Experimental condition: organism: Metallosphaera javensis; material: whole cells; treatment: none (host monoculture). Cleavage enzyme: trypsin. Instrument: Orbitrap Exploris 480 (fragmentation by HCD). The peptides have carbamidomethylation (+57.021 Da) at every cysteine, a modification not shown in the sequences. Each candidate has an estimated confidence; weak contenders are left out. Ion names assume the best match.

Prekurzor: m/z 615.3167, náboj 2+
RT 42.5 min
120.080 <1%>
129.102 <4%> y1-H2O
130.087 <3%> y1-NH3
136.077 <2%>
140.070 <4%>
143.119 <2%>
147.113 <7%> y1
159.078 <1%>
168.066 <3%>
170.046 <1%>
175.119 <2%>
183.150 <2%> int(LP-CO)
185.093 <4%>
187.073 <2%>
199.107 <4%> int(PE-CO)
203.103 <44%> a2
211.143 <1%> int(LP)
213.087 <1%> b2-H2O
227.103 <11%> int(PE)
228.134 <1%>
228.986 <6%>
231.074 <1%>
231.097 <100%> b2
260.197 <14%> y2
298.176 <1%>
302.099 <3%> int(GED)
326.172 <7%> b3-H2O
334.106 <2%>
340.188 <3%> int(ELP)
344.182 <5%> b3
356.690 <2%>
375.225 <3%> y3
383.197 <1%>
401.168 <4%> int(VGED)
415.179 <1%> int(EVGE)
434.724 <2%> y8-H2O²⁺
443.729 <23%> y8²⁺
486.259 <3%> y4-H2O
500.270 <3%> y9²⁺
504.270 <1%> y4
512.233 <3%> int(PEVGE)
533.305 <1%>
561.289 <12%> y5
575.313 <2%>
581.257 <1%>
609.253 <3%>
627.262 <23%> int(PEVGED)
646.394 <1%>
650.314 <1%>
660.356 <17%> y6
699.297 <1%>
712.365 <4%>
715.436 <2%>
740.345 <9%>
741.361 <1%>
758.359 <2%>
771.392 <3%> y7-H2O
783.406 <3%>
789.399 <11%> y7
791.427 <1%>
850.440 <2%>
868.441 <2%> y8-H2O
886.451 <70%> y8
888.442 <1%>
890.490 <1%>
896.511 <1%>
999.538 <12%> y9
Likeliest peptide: TELPEVGEDIK - 99%
Modified residues: none
Calculated monoisotopic mass: 1228.6187 Da
Explained intensity: 85%
Backbone bonds with an ion: 9 of 10
Observed mass: 1228.619 Da
Residues the ladder does not order: T1-E2